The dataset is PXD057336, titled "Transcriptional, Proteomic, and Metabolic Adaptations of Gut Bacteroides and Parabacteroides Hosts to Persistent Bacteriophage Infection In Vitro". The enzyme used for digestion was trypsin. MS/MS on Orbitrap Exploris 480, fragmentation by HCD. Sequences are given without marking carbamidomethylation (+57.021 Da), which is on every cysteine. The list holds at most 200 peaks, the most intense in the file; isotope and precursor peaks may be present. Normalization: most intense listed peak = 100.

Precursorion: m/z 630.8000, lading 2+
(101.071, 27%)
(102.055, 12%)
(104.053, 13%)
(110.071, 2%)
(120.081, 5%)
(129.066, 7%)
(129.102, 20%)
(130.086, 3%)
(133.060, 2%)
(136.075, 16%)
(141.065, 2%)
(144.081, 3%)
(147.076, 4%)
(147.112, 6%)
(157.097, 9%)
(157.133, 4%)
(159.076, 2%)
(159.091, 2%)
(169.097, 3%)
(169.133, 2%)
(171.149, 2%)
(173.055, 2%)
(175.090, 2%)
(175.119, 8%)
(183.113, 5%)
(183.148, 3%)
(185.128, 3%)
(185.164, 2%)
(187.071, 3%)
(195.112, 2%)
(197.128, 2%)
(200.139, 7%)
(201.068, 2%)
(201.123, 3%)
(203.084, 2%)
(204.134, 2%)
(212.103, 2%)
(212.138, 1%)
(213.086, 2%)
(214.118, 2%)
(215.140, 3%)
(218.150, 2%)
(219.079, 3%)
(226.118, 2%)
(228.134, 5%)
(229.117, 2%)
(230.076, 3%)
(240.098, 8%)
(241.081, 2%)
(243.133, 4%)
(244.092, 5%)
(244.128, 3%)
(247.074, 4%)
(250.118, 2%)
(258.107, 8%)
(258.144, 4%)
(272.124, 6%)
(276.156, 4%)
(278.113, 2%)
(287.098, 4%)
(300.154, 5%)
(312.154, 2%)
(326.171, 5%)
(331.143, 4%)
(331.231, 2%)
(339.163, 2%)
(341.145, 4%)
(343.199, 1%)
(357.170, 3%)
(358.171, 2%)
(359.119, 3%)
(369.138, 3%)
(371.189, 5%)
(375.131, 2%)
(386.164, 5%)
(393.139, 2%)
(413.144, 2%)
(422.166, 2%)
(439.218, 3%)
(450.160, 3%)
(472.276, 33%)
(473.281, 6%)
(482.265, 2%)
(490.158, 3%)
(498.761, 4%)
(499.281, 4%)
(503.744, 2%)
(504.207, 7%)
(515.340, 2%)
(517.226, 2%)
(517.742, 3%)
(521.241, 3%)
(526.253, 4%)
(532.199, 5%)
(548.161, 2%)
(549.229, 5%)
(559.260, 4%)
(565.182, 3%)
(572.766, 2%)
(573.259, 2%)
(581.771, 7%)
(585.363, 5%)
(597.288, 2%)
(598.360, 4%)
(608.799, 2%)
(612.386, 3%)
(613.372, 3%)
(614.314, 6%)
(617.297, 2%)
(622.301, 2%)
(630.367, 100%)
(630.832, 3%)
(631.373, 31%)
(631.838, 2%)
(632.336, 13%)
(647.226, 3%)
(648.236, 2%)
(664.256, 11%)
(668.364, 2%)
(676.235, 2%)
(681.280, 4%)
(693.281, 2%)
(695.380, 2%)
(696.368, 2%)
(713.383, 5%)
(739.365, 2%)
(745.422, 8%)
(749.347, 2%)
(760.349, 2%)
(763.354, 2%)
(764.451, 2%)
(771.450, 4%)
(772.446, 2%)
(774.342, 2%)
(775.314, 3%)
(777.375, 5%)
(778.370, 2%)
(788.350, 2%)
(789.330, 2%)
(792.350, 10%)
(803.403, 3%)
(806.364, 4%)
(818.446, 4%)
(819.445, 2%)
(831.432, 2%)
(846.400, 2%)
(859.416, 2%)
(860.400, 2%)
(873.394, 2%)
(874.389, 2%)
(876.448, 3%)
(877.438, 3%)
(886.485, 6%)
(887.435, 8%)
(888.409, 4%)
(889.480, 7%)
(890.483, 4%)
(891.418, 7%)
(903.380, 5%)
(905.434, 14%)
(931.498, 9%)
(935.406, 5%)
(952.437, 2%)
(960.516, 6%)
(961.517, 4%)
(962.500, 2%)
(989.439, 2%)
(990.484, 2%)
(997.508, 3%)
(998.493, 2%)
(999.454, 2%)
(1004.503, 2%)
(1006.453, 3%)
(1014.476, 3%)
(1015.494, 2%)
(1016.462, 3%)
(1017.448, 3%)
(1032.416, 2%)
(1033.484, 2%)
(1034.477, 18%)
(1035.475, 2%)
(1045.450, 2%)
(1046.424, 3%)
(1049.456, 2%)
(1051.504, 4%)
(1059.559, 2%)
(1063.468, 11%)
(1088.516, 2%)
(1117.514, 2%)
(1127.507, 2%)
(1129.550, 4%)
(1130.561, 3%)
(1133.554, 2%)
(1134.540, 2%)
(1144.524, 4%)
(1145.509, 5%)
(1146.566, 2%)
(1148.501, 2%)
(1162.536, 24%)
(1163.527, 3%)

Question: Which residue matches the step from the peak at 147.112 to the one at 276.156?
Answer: The two peaks differ by 129.044; this matches glutamate (E), residue mass 129.043.

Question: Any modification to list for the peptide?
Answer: No reportable modification.

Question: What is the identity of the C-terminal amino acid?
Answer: It is lysine (K).

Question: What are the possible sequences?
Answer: MDQDWIPVEK (confidence 99%)

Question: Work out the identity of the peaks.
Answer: Imm-Q 101.071 | Imm-E 102.055 | Imm-M 104.053 | y1-H2O 129.102 | y1-NH3 130.086 | y1 147.112 | Imm-W 159.091 | a2 219.079 | b2 247.074 | y2-H2O 258.144 | y2 276.156 | b3 375.131 | y4 472.276 | y4 13C 473.281 | b4 490.158 | y8-H2O 2+ 498.761 | y5 585.363 | b5 676.235 | b6 789.330 | y9 1129.550 | y9 13C 1130.561
Likely also present: ADLAADQLMIAK [z=2] - b2 187.071 | y2 218.150 | b3 300.154 | y3 331.231 | b4 371.189 | y7 818.446 | y8 889.480 | y9 960.516